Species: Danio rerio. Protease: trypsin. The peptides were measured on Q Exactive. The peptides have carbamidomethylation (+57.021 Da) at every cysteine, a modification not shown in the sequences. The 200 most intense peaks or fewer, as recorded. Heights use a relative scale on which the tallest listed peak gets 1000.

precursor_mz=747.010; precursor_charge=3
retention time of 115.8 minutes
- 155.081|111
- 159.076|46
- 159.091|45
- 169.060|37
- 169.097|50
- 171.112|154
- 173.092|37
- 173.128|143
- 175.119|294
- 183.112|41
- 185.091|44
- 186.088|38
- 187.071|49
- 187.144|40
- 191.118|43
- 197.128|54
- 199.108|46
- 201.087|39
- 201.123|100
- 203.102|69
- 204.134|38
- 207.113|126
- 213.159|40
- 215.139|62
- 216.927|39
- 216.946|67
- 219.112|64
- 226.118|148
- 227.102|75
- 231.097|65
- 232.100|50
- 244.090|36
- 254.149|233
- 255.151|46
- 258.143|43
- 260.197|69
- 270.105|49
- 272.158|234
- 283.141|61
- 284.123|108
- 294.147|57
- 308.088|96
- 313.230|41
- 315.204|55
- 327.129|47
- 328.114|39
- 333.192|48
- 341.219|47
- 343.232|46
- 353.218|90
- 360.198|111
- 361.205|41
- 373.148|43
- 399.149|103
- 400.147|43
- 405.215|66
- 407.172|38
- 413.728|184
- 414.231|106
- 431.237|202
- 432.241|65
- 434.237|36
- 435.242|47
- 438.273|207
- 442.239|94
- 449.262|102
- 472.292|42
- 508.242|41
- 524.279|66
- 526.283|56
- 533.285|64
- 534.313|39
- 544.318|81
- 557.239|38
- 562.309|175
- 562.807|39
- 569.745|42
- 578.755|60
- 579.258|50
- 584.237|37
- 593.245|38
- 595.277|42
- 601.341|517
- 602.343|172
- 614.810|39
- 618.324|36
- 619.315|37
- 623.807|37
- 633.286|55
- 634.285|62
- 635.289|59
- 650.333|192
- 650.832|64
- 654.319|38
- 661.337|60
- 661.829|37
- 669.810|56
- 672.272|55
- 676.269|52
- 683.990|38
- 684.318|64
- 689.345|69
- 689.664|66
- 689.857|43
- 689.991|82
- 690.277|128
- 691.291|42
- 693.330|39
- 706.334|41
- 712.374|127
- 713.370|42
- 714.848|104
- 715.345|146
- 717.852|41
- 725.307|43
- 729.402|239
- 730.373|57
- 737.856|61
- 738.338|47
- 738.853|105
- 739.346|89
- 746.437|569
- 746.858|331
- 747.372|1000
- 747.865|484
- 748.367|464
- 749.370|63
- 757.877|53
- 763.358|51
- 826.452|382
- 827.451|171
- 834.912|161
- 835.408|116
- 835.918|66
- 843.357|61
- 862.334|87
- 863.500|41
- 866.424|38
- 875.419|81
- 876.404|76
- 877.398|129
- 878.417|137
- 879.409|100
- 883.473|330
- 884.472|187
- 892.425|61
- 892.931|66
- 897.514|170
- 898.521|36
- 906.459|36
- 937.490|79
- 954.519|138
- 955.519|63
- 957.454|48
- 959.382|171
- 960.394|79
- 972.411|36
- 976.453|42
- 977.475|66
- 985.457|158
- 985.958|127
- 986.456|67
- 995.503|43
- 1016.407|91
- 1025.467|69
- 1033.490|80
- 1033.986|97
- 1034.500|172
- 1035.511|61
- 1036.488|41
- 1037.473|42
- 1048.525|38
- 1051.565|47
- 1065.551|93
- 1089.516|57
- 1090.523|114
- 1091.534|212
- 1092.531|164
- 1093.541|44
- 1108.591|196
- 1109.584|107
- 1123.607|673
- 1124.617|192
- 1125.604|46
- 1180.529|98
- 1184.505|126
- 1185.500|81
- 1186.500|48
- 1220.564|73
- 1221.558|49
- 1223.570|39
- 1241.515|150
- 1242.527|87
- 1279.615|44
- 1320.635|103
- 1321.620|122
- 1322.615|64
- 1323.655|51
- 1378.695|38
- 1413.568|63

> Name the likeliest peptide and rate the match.
GDPGEDGPHGPDGPAGPQGLAGQR
Estimated probability: 98%
Could also be: none found

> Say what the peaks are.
[(175.12, "y1"), (360.20, "y3"), (431.24, "y4"), (544.32, "y5"), (601.34, "y6"), (729.40, "y7"), (826.45, "y8"), (413.73, "y8^2+"), (883.47, "y9"), (442.24, "y9^2+"), (954.52, "y10"), (1051.57, "y11"), (526.28, "y11^2+"), (1108.59, "y12"), (689.35, "y15^2+"), (757.88, "y16^2+"), (834.91, "y18^2+"), (892.43, "y19^2+"), (985.46, "y21^2+"), (270.11, "b3"), (327.13, "b4"), (862.33, "b9"), (1016.41, "b11"), (1413.57, "b16"), (712.37, "y7-17"), (405.22, "y8-17^2+"), (937.49, "y10-17"), (976.45, "y21-18^2+"), (1025.47, "y22-17^2+"), (226.12, "internal GPA"), (283.14, "internal GPQ"), (284.12, "internal PGE"), (399.15, "internal DPGE"), (524.28, "internal PQGLAG"), (361.21, "y3 isotope"), (414.23, "y8^2+ isotope"), (432.24, "y4 isotope"), (602.34, "y6 isotope"), (827.45, "y8 isotope"), (835.41, "y18^2+ isotope"), (884.47, "y9 isotope"), (892.93, "y19^2+ isotope"), (955.52, "y10 isotope"), (985.96, "y21^2+ isotope"), (986.46, "y21^2+ 2nd isotope")]

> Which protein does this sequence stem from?
Collagen type II, alpha-1b (col2a1b, L0S5L0), residues 963 to 986.

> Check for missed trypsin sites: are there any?
None were missed.

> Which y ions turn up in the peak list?
y1, y3, y4, y5, y6, y7, y8, y9, y10, y11, y12, y15, y16, y18, y19 and y21.